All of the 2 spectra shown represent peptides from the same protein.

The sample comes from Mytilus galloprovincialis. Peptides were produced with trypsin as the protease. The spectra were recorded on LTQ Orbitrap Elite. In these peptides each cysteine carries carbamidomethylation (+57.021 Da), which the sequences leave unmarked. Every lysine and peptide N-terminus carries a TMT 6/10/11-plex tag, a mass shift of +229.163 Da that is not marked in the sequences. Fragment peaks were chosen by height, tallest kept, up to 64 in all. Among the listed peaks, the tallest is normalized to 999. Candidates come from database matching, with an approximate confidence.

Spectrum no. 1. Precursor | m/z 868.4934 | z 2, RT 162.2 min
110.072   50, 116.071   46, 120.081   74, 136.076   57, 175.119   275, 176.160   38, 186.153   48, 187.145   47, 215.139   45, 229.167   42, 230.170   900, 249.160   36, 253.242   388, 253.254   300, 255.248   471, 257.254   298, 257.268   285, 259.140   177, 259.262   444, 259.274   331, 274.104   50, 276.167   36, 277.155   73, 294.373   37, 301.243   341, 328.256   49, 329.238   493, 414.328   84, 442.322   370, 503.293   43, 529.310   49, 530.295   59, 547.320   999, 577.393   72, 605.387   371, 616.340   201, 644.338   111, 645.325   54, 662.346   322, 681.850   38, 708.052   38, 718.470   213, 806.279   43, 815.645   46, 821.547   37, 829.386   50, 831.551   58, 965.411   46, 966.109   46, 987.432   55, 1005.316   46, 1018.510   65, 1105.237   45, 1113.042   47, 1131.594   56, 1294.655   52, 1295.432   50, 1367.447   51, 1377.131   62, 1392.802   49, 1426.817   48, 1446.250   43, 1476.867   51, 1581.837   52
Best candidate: VLYLLGADN(+0.98)GTITR (prob. 99%)
Labelled peaks: y1+ (175.119); y2+ (276.167); y5+ (547.320); y6+ (662.346); y10+ (1018.510); y11+ (1131.594); y12+ (1294.655); b1+ (329.238); b2+ (442.322); b3+ (605.387); b4+ (718.470); b5+ (831.551); y2-NH3+ (259.140); y5-H2O+ (529.310); y5-NH3+ (530.295); y6-H2O+ (644.338); y6-NH3+ (645.325); a1+ (301.243); a2+ (414.328); a3+ (577.393); internal TI-CO (187.145); internal TI (215.139); internal LY-CO (249.160); internal N(+0.98)GT (274.104); internal LY (277.155); imm(Y) (136.076); cleaved tag (230.170)

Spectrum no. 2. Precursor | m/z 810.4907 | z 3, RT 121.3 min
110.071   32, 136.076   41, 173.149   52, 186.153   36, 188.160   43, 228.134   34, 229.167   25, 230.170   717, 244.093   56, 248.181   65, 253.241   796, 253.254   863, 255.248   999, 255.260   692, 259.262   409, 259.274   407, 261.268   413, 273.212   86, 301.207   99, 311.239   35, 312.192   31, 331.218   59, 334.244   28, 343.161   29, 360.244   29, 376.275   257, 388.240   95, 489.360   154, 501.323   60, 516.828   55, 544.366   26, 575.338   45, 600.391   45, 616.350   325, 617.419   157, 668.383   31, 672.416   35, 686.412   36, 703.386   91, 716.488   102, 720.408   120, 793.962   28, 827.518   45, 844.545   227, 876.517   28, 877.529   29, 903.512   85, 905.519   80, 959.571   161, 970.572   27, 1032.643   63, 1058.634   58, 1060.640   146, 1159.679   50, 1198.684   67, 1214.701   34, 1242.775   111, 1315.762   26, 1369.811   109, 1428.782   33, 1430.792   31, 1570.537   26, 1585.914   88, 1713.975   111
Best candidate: ASLDSKPLTVN(+0.98)QVQLK (prob. 99%)
Labelled peaks: y1+ (376.275); y2+ (489.360); y3+ (617.419); y4+ (716.488); y5+ (844.545); y6+ (959.571); y7+ (1058.634); y8+ (1159.679); b1+ (301.207); b2+ (388.240); b3+ (501.323); b4+ (616.350); b5+ (703.386); b6+ (1060.640); b9++ (686.412); b11+ (1585.914); b12+ (1713.975); y3-NH3+ (600.391); y5-NH3+ (827.518); a1+ (273.212); a2+ (360.244); a6+ (1032.643); internal PLT (312.192); internal VN(+0.98)Q (343.161); cleaved tag (230.170)

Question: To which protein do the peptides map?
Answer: NADH-ubiquinone oxidoreductase 75 kDa subunit, mitochondrial (MGAL_10B061494, A0A8B6H6W6).

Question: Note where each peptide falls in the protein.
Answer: VLYLLGADNGTITR (638-651), ASLDSKPLTVNQVQLK (771-786).

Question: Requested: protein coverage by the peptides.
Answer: They account for 30 of the protein's 816 residues (4%).